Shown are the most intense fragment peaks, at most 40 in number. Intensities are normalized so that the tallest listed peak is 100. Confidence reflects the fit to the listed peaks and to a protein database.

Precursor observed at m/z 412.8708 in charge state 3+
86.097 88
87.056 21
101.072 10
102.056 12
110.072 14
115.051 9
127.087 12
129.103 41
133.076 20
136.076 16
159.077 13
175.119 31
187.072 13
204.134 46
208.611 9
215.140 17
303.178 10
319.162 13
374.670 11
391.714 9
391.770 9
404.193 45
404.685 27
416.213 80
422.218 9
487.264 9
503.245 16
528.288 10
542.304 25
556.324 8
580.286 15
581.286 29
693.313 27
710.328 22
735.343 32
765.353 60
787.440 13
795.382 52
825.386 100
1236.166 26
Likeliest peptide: NPHGLNTSPDGK (90%)
Mods: none | Molecular formula: C51H81N17O19 | Monoisotopic mass: 1235.5895 Da | Mass error: +0.9 ppm | Intensity explained: 32% | Bond coverage: 4 of 11 | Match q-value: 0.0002 | Organism: Pseudomonas aeruginosa | Measured neutral mass: 1235.591 Da | Stretches of unproven order: N1-T7, G11-K12
Peaks accounted for:
86.097,immonium L/I
87.056,a1
110.072,immonium H
129.103,y1-H2O
204.134,y2
208.611,y4^2
319.162,y3
416.213,y4
503.245,y5

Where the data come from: organism=Pseudomonas aeruginosa BWHPSA046. The digest was prepared with trypsin. Measured on Q Exactive Plus. Where isotope peaks gave a fragment's charge, it was converted to its singly charged m/z.